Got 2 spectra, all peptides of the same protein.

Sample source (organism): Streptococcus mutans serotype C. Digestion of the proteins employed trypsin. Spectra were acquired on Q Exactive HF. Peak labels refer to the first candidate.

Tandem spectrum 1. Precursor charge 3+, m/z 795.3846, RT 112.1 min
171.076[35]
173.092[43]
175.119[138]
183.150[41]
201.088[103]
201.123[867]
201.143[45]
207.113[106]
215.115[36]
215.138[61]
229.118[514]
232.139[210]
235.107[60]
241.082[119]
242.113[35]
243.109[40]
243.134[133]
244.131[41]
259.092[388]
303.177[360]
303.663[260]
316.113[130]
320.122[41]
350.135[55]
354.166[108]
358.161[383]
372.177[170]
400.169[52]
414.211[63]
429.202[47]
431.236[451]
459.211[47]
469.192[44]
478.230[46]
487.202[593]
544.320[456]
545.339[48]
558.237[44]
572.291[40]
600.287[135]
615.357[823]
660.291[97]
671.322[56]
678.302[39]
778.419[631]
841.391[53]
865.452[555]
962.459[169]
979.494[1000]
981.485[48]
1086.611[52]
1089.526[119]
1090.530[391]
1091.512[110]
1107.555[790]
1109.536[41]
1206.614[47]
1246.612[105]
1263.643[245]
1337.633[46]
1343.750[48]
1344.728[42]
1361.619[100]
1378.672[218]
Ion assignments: 173.092 int(AT), 175.119 y1, 201.123 a2, 207.113 int(SF-CO), 215.115 y2-NH3, 215.138 int(LE-CO), 229.118 b2, 232.139 y2, 235.107 int(SF), 241.082 int(EE-H2O), 243.109 int(QN), 243.134 int(LE), 259.092 int(EE), 303.177 y3, 320.122 int(FDG), 350.135 int(SFD), 354.166 int(LEE-H2O), 358.161 b3, 372.177 int(LEE), 414.211 y4-NH3, 431.236 y4, 459.211 a4, 469.192 b4-H2O, 487.202 b4, 544.320 y5, 572.291 a5, 600.287 b5, 615.357 y6, 671.322 b6, 778.419 y7, 841.391 b8-H2O, 865.452 y8, 979.494 y9, 1090.530 y10-NH3, 1107.555 y10, 1206.614 y11, 1246.612 y12-NH3, 1263.643 y12, 1378.672 y13
Proposed sequence: DLEEIATSFDGVQNSYALQAGR (very strong)

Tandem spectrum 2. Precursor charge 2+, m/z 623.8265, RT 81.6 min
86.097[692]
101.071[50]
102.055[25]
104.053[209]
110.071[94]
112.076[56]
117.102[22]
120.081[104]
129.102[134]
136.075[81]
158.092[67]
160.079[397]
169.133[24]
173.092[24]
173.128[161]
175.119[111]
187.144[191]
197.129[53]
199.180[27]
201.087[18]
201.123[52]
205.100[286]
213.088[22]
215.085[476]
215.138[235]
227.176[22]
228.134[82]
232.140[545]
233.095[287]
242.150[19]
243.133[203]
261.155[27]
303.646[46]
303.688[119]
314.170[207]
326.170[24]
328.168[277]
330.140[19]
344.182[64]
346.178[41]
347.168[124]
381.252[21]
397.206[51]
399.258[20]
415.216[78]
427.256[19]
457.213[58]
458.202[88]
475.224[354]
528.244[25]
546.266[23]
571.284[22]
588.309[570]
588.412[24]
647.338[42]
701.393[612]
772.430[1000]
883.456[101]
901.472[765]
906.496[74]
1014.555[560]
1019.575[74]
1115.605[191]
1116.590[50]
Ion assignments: 86.097 imm. L/I, 101.071 imm. Q, 102.055 imm. E, 104.053 imm. M, 158.092 y1-NH3, 173.092 int(EA-CO), 175.119 y1, 187.144 int(TL-CO), 197.129 int(TL-H2O), 199.180 int(LI-CO), 201.087 int(EA), 205.100 a2, 215.085 b2-H2O, 215.138 int(TL), 227.176 int(LI), 232.140 y2, 233.095 b2, 242.150 int(IQ), 243.133 int(LE), 314.170 int(LEA), 326.170 int(TLE-H2O), 328.168 b3-H2O, 330.140 y3-NH3, 344.182 int(TLE), 346.178 b3, 347.168 y3, 415.216 int(TLEA), 427.256 int(LEAL), 457.213 b4-H2O, 458.202 y4-NH3, 475.224 b4, 528.244 b5-H2O, 571.284 y5-NH3, 588.309 y5, 701.393 y6, 772.430 b7, 883.456 b8-NH3, 901.472 y8, 1014.555 y9, 1115.605 y10
Proposed sequence: MTLEALIQDGR (very strong)

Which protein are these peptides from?
Ribonuclease Y (rny, Q8DVK7).

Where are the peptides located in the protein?
MTLEALIQDGR (283-293), DLEEIATSFDGVQNSYALQAGR (462-483).

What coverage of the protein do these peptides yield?
Of 535 residues, they cover 33 (6%).